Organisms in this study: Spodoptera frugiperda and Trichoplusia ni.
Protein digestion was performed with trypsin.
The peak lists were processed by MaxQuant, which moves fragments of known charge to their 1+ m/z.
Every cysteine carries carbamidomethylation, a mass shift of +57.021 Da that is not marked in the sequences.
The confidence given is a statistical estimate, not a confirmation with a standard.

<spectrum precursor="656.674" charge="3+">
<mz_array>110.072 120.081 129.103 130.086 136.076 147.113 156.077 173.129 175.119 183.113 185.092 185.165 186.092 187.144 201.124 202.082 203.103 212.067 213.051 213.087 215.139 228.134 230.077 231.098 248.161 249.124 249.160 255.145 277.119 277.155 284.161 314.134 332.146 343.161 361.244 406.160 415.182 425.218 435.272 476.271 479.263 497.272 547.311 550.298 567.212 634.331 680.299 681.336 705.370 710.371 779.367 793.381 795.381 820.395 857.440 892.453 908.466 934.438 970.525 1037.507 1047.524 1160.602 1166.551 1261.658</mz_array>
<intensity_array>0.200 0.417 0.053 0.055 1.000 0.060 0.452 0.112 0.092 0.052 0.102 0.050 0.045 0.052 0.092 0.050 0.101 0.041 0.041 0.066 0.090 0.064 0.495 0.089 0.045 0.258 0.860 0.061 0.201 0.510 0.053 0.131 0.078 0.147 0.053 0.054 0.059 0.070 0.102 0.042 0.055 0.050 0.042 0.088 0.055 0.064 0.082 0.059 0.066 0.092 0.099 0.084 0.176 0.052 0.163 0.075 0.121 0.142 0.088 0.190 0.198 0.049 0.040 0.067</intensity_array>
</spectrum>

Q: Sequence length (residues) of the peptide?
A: 17 residues.

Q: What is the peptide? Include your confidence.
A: YLVTTETLLNDAHELVH (firm, 99%)

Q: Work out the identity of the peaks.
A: imm(H) (110.072), imm(Y) (136.076), y(1) (156.077), int. VT-CO (173.129), int. VT-H2O (183.113), int. TT-H2O (185.092), int. TL-CO (187.144), int. VT (201.124), int. ND-CO (202.082), int. TT (203.103), int. TE-H2O (213.087), int. TL (215.139), int. LN (228.134), int. ND (230.077), int. TE (231.098), a(2) (249.160), y(2) (255.145), b(2) (277.155), int. TTE-H2O (314.134), int. TTE (332.146), int. LND (343.161), y(4)-H2O (479.263), y(4) (497.272), y(5) (634.331), y(6) (705.370), y(7) (820.395), b(15)^2+ (857.440), y(8) (934.438), y(9) (1047.524), y(10) (1160.602), y(11) (1261.658)

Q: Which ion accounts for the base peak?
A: The peak at m/z 136.076 is assigned to imm(Y), which represents the immonium ion of tyrosine.

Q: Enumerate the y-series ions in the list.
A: y1, y2, y4, y5, y6, y7, y8, y9, y10 and y11.

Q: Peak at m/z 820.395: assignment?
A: Ion y(7) is the peak at m/z 820.395: the last 7 residues (DAHELVH), charge 1+.